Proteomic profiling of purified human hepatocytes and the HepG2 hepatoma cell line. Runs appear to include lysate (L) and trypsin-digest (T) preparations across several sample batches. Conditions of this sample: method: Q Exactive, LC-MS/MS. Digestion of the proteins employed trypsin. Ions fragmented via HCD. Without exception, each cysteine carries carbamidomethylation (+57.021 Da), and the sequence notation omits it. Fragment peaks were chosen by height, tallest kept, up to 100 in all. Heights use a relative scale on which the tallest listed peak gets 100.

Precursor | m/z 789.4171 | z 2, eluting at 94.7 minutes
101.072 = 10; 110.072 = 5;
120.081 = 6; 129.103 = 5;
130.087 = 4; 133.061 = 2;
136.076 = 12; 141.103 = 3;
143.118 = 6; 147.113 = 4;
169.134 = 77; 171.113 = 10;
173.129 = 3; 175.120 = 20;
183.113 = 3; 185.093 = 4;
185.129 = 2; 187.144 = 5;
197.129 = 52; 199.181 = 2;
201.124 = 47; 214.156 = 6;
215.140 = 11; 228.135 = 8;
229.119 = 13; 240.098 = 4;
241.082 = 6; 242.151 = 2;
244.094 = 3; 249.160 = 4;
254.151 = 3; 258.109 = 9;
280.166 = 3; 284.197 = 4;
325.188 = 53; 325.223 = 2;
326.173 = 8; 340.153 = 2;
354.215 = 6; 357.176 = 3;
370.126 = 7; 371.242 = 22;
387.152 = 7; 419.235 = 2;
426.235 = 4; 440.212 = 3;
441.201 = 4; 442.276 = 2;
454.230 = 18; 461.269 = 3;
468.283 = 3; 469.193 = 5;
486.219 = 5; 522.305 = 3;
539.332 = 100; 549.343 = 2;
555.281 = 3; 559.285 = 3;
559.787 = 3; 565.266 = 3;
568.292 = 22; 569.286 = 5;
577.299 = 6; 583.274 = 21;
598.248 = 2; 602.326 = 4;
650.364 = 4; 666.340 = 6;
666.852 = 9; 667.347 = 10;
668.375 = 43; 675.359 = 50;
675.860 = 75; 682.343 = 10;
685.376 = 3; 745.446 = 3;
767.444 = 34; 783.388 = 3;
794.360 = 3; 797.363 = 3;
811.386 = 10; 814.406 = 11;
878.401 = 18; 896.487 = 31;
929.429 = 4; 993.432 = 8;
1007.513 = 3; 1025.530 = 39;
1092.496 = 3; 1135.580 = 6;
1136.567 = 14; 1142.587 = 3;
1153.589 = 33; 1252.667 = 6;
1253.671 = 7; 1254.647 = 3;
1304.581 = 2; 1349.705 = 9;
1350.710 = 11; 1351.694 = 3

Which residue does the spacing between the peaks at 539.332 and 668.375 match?
Measured gap 129.043 versus residue mass 129.043: a match to glutamate (E).

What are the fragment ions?
y1 +R at 175.120 | y3 +PV at 371.242 | y4 +A at 442.276 | y5 +P at 539.332 | y6 +E at 668.375 | y7 +V at 767.444 | y8 +E at 896.487 | y9 +E at 1025.530 | y10 +Q at 1153.589 | y10++ at 577.299 | y11 +V at 1252.667 | y12 +P at 1349.705 | y12++ at 675.359 | b2 +DI at 229.119 | b3 +P at 326.173 | b6 +VQE at 682.343 | b7 +E at 811.386 | y3-NH3 at 354.215 | y5-NH3 at 522.305 | y6-H2O at 650.364 | y9-H2O at 1007.513 | y10-H2O at 1135.580 | y10-H2O++ at 568.292 | y12-NH3++ at 666.852 | b7-NH3 at 794.360 | a2 at 201.124 | a7 at 783.388 | int PV-CO at 169.134 | int PV at 197.129 | int VQ at 228.135 | int QE-H2O at 240.098 | int QE at 258.109 | int PVQ at 325.188 | int VQE at 357.176 | int QEE at 387.152 | int PVQE at 454.230 | int VQEE at 486.219 | int PVQEE at 583.274 | immonium Q at 101.072 | y12++ isotope at 675.860 | y11 isotope at 1253.671 | y12 isotope at 1350.710

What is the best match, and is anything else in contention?
1) DIPVQEEVEPAPVR (firm)

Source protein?
Bile salt export pump (ABCB11, O95342), residues 729 to 742.